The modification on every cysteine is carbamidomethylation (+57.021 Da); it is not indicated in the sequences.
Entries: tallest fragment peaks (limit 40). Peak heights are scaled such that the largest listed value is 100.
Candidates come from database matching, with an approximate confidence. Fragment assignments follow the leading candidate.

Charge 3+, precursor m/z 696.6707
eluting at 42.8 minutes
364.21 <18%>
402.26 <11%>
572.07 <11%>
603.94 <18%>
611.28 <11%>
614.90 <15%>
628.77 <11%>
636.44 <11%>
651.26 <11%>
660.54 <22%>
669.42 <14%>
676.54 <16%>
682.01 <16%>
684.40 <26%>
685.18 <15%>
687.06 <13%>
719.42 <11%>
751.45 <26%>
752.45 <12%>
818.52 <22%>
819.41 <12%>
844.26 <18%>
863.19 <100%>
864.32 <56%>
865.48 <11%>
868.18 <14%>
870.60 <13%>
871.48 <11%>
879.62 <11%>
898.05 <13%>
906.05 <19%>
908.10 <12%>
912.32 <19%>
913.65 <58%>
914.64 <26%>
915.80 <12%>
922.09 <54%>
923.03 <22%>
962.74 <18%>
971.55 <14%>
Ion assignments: {"y15++": 863.19, "y16++": 913.65, "y7": 751.45, "b11-H2O++": 660.54, "b16-H2O++": 906.05, "b3": 364.21, "b14++": 844.26, "b11++": 669.42, "b17++": 971.55, "b15-H2O++": 870.60, "y7 isotope": 752.45, "b6": 719.42, "b15++": 879.62, "y6": 636.44, "y11++": 628.77, "y4": 402.26, "y10++": 572.07}
Candidate: DFTPEEINFMLDYAAALK
Estimated confidence: 0.99
Also possible: n/a
Modified residues: none
Chemical formula: C96H142N20O30S
Precursor mass error: -0.9 ppm
Cleavages seen: 10 of 17
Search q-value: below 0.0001
Measured neutral mass: 2086.990 Da
Order not fixed by the main ion series: D1-F2, P4-E6, F9-L11, Y13-A14, A16-L17

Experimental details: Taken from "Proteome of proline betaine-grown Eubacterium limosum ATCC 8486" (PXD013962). Sample origin: Eubacterium limosum. Recorded for this sample: strain: ATCC 8486; material: cells; medium: defined medium with 50 mM proline betaine; treatment: growth substrate proline betaine. enzyme=trypsin. Data were collected on Orbitrap Fusion. Fragments were measured at unit resolution, so match them within 0.5 m/z.